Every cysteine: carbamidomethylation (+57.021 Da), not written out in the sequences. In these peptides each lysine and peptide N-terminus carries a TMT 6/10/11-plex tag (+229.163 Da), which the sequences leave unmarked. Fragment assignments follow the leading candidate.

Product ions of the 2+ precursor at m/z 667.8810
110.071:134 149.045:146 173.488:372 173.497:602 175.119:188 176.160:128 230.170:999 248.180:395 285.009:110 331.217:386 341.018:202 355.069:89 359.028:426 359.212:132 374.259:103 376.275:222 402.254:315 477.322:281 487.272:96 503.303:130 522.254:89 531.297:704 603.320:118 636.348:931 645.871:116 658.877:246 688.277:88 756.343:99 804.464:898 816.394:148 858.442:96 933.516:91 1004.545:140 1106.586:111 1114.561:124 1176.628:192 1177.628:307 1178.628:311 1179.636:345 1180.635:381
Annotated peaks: 230.170 whole tag, 331.217 b1, 374.259 a2, 376.275 y1, 402.254 b2, 477.322 y2, 503.303 a3, 531.297 b3, 658.877 p-H2O(2+), 804.464 y5, 858.442 b6, 933.516 y6, 1004.545 y7
Proposed peptides:
* TAEPTETK: 0.99
Mods: only the fixed ones | Theoretical neutral mass: 1333.7495 Da | Intensity explained: 42% | Cleavages seen: 5 of 7 | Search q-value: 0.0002 | From protein: Titin (A0A480SN35) | Location: 27621-27628 | Taxon: Sus scrofa | Residues whose order the peaks leave open: P4-E6

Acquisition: The sample is from Sus scrofa domesticus. The digesting enzyme was trypsin. Tandem mass spectra were obtained on Orbitrap Fusion by means of HCD fragmentation.